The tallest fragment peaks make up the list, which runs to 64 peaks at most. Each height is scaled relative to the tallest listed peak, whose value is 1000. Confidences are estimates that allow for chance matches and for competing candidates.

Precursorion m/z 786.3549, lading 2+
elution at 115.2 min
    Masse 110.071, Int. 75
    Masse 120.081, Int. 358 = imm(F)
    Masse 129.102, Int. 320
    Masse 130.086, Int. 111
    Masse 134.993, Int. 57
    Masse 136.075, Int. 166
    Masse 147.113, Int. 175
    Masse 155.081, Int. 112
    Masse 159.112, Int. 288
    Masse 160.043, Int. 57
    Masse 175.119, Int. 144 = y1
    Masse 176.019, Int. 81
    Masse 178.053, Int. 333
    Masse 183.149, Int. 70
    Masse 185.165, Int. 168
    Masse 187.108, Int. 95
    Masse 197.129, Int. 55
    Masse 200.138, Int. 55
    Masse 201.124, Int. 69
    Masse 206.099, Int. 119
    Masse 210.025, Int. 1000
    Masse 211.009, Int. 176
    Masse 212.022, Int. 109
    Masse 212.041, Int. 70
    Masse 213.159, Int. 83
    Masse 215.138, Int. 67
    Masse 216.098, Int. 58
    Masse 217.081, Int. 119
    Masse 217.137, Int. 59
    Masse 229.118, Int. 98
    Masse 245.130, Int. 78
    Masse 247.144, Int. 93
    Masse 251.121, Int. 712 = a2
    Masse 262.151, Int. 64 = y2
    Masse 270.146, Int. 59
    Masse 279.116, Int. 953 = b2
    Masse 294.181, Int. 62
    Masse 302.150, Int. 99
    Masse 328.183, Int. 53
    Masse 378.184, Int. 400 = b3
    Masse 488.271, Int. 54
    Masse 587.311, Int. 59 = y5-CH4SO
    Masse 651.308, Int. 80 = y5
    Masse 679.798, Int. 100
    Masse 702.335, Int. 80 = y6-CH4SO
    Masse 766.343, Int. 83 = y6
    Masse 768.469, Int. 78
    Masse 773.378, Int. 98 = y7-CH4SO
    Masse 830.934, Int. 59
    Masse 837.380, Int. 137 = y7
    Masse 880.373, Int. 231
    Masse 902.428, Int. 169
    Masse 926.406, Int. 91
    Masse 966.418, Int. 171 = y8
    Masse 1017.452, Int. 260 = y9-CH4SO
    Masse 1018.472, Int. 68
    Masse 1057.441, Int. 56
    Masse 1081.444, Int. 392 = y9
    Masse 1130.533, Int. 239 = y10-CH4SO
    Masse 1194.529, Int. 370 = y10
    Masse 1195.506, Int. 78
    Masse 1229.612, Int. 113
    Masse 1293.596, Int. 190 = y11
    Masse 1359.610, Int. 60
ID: MFVLDEADEM[+15.9949]LSR (prob. 99%)
Elemental formula: C66H106N16O24S2
Intensity explained: 45%
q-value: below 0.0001

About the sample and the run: Source species: Arabidopsis thaliana. Recorded for this sample: material: seedlings, GFP immunoprecipitate. Proteins were digested with trypsin. What were the spectra measured on? Q Exactive Plus.